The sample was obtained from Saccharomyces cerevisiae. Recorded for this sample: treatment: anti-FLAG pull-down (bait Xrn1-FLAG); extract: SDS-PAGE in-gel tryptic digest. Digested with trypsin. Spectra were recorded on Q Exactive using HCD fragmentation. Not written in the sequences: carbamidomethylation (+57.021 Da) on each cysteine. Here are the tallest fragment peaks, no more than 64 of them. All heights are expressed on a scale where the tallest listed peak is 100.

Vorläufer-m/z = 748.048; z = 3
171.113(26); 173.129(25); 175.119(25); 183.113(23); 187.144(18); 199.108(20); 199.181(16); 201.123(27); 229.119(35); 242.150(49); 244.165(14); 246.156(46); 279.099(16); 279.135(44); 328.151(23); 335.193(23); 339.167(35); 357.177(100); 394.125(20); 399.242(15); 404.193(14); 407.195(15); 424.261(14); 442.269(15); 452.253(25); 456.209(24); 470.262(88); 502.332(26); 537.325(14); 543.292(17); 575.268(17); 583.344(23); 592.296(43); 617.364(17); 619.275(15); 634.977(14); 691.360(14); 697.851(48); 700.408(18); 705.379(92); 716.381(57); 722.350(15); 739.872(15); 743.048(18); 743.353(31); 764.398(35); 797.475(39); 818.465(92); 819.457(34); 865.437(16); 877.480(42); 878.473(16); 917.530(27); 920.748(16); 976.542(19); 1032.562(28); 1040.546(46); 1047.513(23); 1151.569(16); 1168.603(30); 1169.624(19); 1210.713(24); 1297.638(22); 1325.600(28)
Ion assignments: 335.193 (y3 +STK), 592.296 (y5 +QE), 705.379 (y6 +I), 818.465 (y7 +I), 917.530 (y8 +V), 1032.562 (y9 +D), 242.150 (b2 +LQ), 1047.513 (b9), 1325.600 (b11 +YD), 575.268 (y5-NH3), 394.125 (internal DYD), 404.193 (internal QFQ)
Top candidate: LQFQQSSIDYDVIIQESTK (prob. 0.90)
Calculated monoisotopic mass: 2241.1165 Da | Share of listed intensity explained: 25% | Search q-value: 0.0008 | Protein match: Uncharacterized protein YNL050C (YNL050C, P53952) | Species: Saccharomyces cerevisiae | Observed mass: 2241.122 Da | Order not fixed by the main ion series: L1-Q2, F3-D9, Q15-E16, S17-K19